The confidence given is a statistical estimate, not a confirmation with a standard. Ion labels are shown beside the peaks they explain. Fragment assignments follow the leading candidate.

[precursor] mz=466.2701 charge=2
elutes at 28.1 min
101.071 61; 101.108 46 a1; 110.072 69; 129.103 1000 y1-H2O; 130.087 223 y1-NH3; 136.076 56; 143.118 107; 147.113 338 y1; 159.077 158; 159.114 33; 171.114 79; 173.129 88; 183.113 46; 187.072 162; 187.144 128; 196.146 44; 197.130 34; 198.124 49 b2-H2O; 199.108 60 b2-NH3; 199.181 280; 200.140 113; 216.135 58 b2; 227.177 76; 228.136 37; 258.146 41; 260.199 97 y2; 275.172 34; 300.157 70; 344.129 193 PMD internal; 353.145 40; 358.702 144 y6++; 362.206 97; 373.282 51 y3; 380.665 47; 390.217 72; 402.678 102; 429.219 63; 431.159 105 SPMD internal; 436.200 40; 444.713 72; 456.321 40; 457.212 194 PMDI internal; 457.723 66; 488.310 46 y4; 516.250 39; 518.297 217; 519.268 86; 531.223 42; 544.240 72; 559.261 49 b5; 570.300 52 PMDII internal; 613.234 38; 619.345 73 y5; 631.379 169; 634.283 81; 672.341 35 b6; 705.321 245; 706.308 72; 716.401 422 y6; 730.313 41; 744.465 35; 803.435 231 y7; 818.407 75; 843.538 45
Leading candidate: KSPMDIIK (near certain, 99%)
Theoretical neutral mass: 930.5208 Da; Precursor mass error: +5.2 ppm; Intensity explained: 49%; Bond coverage: 7 of 7; Protein: Altered inheritance of mitochondria protein 9, mitochondrial (AIM9, P40053); Observed mass: 930.526 Da; Stretches of unproven order: none
Likely also present: DALLGVSQK/2 at m/z 465.77, with b2 187.072, y2 275.172, b3 300.157, y3 362.206, y5 518.297, y6 631.379, y7 744.465

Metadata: The sample analysed here came from Saccharomyces cerevisiae. The digesting enzyme was trypsin. The fragmentation method was HCD.